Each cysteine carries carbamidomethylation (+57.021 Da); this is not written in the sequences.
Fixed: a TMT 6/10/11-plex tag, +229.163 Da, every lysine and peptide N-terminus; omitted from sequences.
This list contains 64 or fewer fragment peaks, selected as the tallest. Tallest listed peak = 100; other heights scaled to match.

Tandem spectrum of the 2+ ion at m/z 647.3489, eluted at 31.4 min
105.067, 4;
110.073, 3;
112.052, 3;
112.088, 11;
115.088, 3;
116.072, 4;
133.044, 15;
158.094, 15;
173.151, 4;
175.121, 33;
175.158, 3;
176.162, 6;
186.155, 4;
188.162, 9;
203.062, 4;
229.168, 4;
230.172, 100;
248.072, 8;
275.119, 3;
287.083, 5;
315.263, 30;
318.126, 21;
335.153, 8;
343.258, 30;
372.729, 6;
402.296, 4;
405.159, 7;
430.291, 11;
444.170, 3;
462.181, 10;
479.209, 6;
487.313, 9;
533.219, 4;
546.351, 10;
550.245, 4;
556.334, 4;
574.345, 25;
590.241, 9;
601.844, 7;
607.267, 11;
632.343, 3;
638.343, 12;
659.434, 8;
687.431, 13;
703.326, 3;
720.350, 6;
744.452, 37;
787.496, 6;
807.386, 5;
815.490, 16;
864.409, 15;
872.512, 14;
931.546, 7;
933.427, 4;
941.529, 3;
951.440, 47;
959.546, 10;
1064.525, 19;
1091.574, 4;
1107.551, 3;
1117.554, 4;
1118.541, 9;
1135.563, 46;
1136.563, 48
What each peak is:
112.088 → imm R-NH3
133.044 → imm C(cam)
158.094 → y1-NH3
175.121 → y1
230.172 → whole tag
248.072 → internal SC
315.263 → a1
318.126 → y2-NH3
335.153 → y2
343.258 → b1
402.296 → a2
405.159 → y3-NH3
430.291 → b2
462.181 → y4-NH3
479.209 → y4
487.313 → b3
533.219 → y5-NH3
546.351 → a4
550.245 → y5
556.334 → b4-H2O
574.345 → b4
590.241 → y6-NH3
607.267 → y6
638.343 → parent-H2O²⁺
659.434 → a5
687.431 → b5
703.326 → y7-NH3
720.350 → y7
744.452 → b6
787.496 → a7
807.386 → y8
815.490 → b7
864.409 → y9
872.512 → b8
931.546 → a9
933.427 → y10-H2O
941.529 → b9-H2O
951.440 → y10
959.546 → b9
Ranking:
  LSGSLGAGSCR | secure, 99%
PTMs: only the fixed ones; Chemical formula: C49[13C]4H93N16[15N]O18S; Calculated mass: 1292.6710 Da; Error: +9.5 ppm; Neutral mass: 1292.683 Da

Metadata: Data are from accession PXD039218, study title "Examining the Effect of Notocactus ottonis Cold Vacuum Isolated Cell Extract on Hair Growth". Recorded for this sample: organism: Mus musculus; material: skin; treatment: vehicle (propylene glycol, ethanol, water); time: 1 week; fraction: 4. The protein sample was treated with trypsin for digestion. MS instrument: Q Exactive | fragmentation: HCD.